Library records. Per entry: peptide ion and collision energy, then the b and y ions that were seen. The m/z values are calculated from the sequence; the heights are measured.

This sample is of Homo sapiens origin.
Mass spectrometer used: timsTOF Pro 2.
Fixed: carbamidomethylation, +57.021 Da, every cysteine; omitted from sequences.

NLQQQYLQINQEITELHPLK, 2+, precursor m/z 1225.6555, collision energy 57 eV
356.193  642 b3; 357.250  50 y3; 484.251  625 b4; 494.309  999 y4; 607.393  123 y5;
612.310  569 b5; 837.483  374 y7; 888.457  357 b7; 1016.516  413 b8; 1079.609  357 y9;
1129.600  407 b9; 1321.711  218 y11; 1562.854  508 y13

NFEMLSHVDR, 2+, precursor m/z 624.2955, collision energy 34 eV
262.119  694 b2; 389.214  366 y3; 391.161  439 b3; 522.202  422 b4; 526.273  649 y4;
613.305  638 y5; 726.389  682 y6; 857.430  999 y7; 986.472  833 y8; 1133.541  122 y9

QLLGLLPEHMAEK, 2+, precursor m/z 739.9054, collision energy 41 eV
242.150  547 b2; 347.193  230 y3; 355.234  272 b3; 412.255  344 b4; 478.233  252 y4;
525.340  322 b5; 615.292  111 y5; 638.424  78 b6; 744.334  291 y6; 841.387  999 y7;
954.471  144 y8; 1067.555  216 y9; 1124.577  241 y10; 1237.661  297 y11

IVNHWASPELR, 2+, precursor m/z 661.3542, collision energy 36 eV
288.203  252 y2; 464.262  389 b4; 514.298  454 y4; 601.330  979 y5; 650.341  227 b5;
672.367  999 y6; 721.378  706 b6; 808.410  459 b7; 858.447  434 y7; 995.506  454 y8;
1034.505  227 b9; 1109.549  323 y9; 1147.589  328 b10

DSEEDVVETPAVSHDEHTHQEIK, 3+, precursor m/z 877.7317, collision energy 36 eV
461.151  345 b4; 576.178  678 b5; 675.247  613 b6; 730.350  529 y12++; 748.331  642 b14++;
774.315  339 b7; 814.395  999 y14++; 864.919  630 y15++; 903.358  529 b8; 929.440  297 y16++;
978.974  541 y17++; 1028.508  553 y18++; 1086.022  761 y19++; 1627.782  410 y14

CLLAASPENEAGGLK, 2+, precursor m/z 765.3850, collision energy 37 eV
274.122  174 b2; 374.240  384 y4; 387.206  868 b3; 445.277  256 y5; 458.243  424 b4;
529.280  312 b5; 574.320  207 y6; 616.312  611 b6; 688.362  207 y7; 914.458  999 y9;
956.451  30 b9; 1001.490  401 y10; 1072.527  549 y11; 1143.564  243 y12; 1256.648  135 y13

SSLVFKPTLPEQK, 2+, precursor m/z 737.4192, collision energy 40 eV
275.171  595 y2; 288.155  265 b3; 387.224  483 b4; 404.214  376 y3; 501.267  400 y4;
534.292  390 b5; 614.351  297 y5; 662.387  590 b6; 715.398  195 y6; 812.451  999 y7;
940.546  316 y8; 973.572  279 b9; 1087.615  395 y9; 1186.683  288 y10

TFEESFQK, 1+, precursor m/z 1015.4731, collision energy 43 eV
422.240  361 y3; 507.209  683 b4; 509.272  632 y4; 594.241  464 b5; 638.314  348 y5;
741.309  999 b6

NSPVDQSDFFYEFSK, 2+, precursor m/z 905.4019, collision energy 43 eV
381.213  846 y3; 510.256  588 y4; 513.230  500 b5; 641.289  604 b6; 673.319  628 y5;
728.321  999 b7; 820.388  387 y6; 843.348  862 b8; 967.456  677 y7; 1082.483  644 y8;
1137.485  201 b10; 1169.515  153 y9; 1297.573  733 y10; 1412.600  628 y11

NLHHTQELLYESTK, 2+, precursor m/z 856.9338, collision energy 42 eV
335.193  999 y3; 365.193  557 b3; 502.252  911 b4; 853.467  513 y7; 860.401  513 b7;
982.509  672 y8

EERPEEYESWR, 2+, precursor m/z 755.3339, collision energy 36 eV
259.092  769 b2; 415.194  605 b3; 577.273  999 y4; 770.332  670 b6; 869.379  467 y6;
1062.438  782 b8; 1095.474  473 y8; 1149.469  434 b9

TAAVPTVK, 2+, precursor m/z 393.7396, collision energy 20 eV
244.129  436 b3; 343.198  523 b4; 444.282  999 y4; 543.350  706 y5; 614.387  606 y6;
640.366  404 b7

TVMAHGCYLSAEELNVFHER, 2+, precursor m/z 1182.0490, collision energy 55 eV
441.220  847 y3; 540.260  634 b5; 588.289  634 y4; 597.281  489 b6; 687.357  792 y5;
757.312  689 b7; 801.400  172 y6; 920.375  407 b8; 1033.459  999 b9; 1043.527  214 y8;
1172.569  124 y9; 1243.607  172 y10; 1443.723  338 y12